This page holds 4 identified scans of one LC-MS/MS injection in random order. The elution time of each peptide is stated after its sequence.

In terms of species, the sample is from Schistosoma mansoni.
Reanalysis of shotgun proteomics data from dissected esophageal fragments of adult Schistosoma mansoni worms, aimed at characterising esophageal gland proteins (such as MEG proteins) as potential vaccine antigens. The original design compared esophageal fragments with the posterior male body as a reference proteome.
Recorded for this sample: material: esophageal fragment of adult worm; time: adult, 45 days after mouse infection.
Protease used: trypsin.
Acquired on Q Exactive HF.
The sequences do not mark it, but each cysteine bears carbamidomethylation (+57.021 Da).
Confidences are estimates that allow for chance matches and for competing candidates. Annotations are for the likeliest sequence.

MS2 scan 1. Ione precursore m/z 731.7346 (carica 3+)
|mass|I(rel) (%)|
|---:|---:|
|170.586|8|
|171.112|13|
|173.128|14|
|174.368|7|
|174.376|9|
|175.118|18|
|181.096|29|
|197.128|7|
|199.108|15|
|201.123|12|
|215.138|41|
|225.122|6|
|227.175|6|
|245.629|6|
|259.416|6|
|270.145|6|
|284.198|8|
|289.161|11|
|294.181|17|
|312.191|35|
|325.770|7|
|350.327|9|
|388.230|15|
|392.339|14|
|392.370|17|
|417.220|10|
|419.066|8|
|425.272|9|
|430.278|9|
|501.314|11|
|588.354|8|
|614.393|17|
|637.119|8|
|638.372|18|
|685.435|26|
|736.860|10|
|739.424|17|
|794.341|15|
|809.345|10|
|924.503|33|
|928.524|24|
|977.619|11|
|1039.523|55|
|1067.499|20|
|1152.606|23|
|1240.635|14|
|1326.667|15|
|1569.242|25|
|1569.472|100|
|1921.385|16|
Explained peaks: y(1) 175.118 | y(2) 289.161 | y(3) 388.230 | y(4) 501.314 | y(5) 638.372 | y(6) 739.424 | y(8) 924.503 | y(9) 1039.523 | y(10) 1152.606 | y(12) 1326.667 | b(2)-H2O 225.122 | a(2) 215.138 | a(3) 312.191 | int(LPTL) 425.272
Candidate: ELPTLLSLSSLN(deam)GQTHIVNR [0.99]
tR = 69.8 min

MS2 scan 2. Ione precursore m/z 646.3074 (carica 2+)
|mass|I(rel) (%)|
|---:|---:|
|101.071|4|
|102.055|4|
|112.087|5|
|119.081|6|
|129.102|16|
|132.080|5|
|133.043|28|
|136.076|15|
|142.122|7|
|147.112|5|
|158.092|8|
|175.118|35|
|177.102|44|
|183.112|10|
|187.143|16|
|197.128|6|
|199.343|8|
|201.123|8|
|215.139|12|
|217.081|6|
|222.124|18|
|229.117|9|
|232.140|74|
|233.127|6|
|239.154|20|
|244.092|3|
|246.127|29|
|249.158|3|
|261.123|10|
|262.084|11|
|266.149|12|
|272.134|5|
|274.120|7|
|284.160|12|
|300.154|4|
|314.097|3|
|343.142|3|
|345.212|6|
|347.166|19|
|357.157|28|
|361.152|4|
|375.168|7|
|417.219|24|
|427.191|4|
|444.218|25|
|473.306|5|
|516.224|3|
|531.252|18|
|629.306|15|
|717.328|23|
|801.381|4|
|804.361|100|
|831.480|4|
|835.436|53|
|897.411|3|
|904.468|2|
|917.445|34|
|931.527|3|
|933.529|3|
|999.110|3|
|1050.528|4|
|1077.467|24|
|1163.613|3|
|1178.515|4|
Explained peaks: y(1) 175.118 | y(2) 232.140 | y(3) 347.166 | y(4) 444.218 | y(5) 531.252 | y(6) 717.328 | y(7) 804.361 | y(8) 917.445 | y(9) 1077.467 | y(10) 1178.515 | b(2) 215.139 | b(3) 375.168 | y(1)-NH3 158.092 | y(4)-NH3 427.191 | b(2)-H2O 197.128 | b(3)-H2O 357.157 | a(2) 187.143 | int(IS-H2O) 183.112 | int(IS) 201.123 | int(CI-CO) 246.127 | int(TC) 262.084 | int(CI) 274.120 | int(CIS-H2O) 343.142 | int(CIS) 361.152 | immonium R-NH3 112.087 | immonium C(cam) 133.043
Candidate: ITCISWSPN(deam)GR [0.99]
tR = 48.9 min

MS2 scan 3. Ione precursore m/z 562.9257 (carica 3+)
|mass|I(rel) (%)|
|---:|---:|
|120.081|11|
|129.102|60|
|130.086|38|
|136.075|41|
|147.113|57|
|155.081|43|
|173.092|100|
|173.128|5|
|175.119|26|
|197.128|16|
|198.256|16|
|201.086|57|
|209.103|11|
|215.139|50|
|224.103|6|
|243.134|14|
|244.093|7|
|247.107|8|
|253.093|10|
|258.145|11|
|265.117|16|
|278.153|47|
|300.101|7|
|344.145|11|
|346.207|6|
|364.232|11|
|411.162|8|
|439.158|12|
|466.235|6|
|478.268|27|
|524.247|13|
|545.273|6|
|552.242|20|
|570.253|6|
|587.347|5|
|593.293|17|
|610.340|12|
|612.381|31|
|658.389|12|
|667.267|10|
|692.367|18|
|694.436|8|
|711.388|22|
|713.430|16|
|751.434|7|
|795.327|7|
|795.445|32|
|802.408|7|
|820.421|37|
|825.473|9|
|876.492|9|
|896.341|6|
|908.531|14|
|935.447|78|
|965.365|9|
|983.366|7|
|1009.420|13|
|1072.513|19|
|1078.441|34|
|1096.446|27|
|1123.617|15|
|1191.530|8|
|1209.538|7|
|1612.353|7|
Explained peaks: y(1) 147.113 | y(2) 278.153 | y(4) 478.268 | y(5) 593.293 | y(6) 692.367 | y(7) 820.421 | y(8) 935.447 | y(9) 1072.513 | b(2) 201.086 | y(1)-H2O 129.102 | y(1)-NH3 130.086 | y(7)-H2O 802.408 | a(2) 173.092 | int(LDD) 344.145 | int(DDAH) 439.158
Candidate: AELDDAHN(deam)QVDSIMK [0.98]
tR = 42.3 min

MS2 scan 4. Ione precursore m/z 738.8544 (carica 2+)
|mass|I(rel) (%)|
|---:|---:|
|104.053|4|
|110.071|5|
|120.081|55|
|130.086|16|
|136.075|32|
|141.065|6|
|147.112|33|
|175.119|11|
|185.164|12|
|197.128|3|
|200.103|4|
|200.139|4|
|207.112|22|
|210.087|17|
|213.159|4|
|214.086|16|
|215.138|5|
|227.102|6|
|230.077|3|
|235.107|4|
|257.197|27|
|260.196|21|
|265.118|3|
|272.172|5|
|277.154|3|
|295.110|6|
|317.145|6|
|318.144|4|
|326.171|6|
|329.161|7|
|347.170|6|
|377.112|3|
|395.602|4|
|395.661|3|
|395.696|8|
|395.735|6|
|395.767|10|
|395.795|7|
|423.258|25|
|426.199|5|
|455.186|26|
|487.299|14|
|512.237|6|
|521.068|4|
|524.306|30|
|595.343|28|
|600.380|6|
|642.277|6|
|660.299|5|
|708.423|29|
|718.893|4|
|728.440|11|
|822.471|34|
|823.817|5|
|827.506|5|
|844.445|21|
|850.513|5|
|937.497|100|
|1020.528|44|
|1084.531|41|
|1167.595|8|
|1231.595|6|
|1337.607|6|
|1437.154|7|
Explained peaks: y(1) 147.112 | y(2) 260.196 | y(3) 423.258 | y(4) 524.306 | y(5) 595.343 | y(6) 708.423 | y(7) 822.471 | y(8) 937.497 | y(9) 1084.531 | y(10) 1231.595 | y(1)-NH3 130.086 | y(9)-CH4SO 1020.528 | y(10)-CH4SO 1167.595 | b(2)-H2O 141.065 | int(SF-CO) 207.112 | int(N(deam)N) 230.077 | int(SF) 235.107 | int(TY) 265.118 | int(YI) 277.154 | int(FM(ox)) 295.110 | int(M(ox)N(deam)N) 377.112 | immonium M 104.053 | immonium F 120.081 | immonium Y 136.075
Candidate: GTSFM(ox)N(deam)NLATYIK [0.95]
tR = 55.6 min